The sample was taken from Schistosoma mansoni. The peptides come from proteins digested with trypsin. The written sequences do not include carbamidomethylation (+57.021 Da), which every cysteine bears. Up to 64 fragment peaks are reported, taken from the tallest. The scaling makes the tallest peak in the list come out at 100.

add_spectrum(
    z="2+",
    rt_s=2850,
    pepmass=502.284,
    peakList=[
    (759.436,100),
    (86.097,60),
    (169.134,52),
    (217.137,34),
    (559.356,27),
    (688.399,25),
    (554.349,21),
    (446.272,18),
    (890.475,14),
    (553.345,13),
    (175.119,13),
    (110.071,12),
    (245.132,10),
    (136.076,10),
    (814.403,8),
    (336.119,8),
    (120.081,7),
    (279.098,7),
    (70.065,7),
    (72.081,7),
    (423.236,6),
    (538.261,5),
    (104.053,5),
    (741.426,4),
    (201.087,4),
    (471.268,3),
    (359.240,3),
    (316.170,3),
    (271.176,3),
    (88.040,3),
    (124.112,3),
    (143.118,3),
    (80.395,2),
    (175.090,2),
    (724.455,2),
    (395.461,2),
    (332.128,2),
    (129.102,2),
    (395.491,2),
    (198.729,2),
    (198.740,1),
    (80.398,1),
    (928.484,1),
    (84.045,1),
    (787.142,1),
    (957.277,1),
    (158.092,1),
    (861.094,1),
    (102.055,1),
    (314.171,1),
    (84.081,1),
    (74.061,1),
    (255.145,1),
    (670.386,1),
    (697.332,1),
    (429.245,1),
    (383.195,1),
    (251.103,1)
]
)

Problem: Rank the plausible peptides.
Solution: {"LMAEISALR": 0.99}

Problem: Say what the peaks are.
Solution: immonium E-18 84.045, immonium L/I 86.097, immonium E 102.055, immonium M 104.053, y1-17 158.092, y1 175.119, AE internal 201.087, a2 217.137, b2 245.132, y2-17 271.176, AEI internal 314.171, b3 316.170, MAE internal 332.128, y3 359.240, y4-17 429.245, y4 446.272, y5 559.356, y6-18 670.386, y6 688.399, y7-18 741.426, y7 759.436, y8 890.475

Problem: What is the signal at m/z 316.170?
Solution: m/z 316.170 is assigned as b3, that is, the first 3 residues (LMA), charge 1+.

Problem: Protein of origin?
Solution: Putative vesicle-associated membrane protein (Vamp) (G4VKP4), residues 281 to 289.